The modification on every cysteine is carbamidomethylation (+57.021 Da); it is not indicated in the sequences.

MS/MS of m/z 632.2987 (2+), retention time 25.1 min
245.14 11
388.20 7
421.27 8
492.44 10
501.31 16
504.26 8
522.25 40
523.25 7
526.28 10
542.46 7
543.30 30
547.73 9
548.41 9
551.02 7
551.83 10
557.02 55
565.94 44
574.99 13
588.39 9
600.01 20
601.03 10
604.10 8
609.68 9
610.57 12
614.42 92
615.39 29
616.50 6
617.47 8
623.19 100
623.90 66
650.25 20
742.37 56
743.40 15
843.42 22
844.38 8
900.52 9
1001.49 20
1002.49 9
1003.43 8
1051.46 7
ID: ACRLLQTGTED
Confidence in the match: 0.90
Runners-up: none
PTMs: only the fixed ones
Monoisotopic mass: 1262.5925 Da
Precursor mass error: -7.6 ppm
Share of listed intensity explained: 62%
Precursor neutral mass: 1262.583 Da
Termini: one end was not made by the enzyme
Order not fixed by the main ion series: A1-R3
Identified fragments: 245.14 y2-H2O, 388.20 b3, 421.27 y4, 501.31 b4, 504.26 y5-H2O, 522.25 y5, 523.25 y5 isotope, 565.94 b10++, 614.42 b5, 615.39 b5 isotope, 623.19 parent-H2O++, 650.25 y6, 742.37 b6, 743.40 b6 isotope, 843.42 b7, 844.38 b7 isotope, 900.52 b8, 1001.49 b9, 1002.49 b9 isotope

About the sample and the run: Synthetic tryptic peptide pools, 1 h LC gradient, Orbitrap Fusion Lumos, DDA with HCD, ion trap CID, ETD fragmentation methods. Acquired with CID fragmentation. The fragment scans are low resolution (about ±0.5 m/z). Sample: chemically synthesised peptides.